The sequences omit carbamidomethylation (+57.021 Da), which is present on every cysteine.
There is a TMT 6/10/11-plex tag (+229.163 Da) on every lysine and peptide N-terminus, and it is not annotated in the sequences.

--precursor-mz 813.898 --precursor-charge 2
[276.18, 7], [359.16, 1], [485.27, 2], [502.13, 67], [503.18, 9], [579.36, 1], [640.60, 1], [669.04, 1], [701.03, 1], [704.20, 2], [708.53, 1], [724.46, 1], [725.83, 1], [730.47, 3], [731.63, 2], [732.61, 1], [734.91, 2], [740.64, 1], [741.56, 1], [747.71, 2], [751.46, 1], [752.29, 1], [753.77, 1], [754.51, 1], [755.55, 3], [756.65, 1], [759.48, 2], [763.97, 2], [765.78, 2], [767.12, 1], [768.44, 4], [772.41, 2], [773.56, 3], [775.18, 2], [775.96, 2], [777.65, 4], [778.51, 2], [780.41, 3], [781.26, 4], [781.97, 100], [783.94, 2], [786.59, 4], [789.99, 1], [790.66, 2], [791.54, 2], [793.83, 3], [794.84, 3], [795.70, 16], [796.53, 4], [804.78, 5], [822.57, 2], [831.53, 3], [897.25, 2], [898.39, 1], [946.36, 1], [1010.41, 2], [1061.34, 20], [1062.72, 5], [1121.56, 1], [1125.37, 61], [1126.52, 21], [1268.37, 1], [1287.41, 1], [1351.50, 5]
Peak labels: 276.18 -> y(2) +TR | 502.13 -> y(4) +PE | 730.47 -> y(6) +ID | 768.44 -> b(4) | 1125.37 -> b(7) +EID | 1351.50 -> b(9) +PE | 485.27 -> y(4)-NH3 | 804.78 -> parent-H2O(2+) | 503.18 -> y(4) iso1 | 731.63 -> y(6) iso1 | 1126.52 -> b(7) iso1
Assignment: EM(+15.99)YVEIDPETR
P(correct): 99%
Modified residues: oxidation on M2
Calculated mass: 1625.7810 Da
Intensity explained: 44%
Backbone bonds with an ion: 4 of 10
Precursor neutral mass: 1625.781 Da

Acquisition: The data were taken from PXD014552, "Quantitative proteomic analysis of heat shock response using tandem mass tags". Source organism: Saccharomyces cerevisiae. Recorded for this sample: run type: fraction series; method: TMT 2-plex, multinotch SPS-MS3, Orbitrap Fusion; fraction: fraction 9. Expect fragment mass errors of up to 0.5 m/z.